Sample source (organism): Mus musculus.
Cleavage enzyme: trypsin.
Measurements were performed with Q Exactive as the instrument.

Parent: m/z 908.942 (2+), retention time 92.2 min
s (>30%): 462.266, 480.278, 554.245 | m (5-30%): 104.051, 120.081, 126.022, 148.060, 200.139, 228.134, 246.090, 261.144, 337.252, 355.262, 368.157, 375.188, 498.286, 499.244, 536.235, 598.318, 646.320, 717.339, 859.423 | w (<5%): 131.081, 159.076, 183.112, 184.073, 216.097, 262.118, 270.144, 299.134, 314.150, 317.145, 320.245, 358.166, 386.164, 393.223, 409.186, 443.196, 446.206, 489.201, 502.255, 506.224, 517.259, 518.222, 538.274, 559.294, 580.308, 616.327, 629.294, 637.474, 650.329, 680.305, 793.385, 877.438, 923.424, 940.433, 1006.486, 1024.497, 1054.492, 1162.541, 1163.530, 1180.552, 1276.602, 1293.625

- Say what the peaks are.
  y2+ (261.144) | imm F (120.081) | imm M (104.051) | b6-H2O+ (499.244) | y1+ (148.060) | b9-H2O+ (859.423) | b7-H2O+ (598.318) | y3+ (375.188) | b12-H2O+ (1180.552) | b7+ (616.327) | b10-H2O+ (1006.486) | b9+ (877.438) | b4-H2O+ (299.134) | b2+ (159.076) | a2+ (131.081) | y4+ (506.224) | b4+ (317.145) | y8+ (940.433) | b10+ (1024.497) | y7+ (793.385) | b6+ (517.259) | b5-H2O+ (386.164) | internal NFF (409.186) | y4-NH3+ (489.201) | y8-NH3+ (923.424) | b3+ (216.097) | internal SLMN (446.206)

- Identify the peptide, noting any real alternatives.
  SAGTSLVNFFSSLMNLE
Est. probability: 0.99

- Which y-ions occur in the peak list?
  y1, y2, y3, y4, y7 and y8.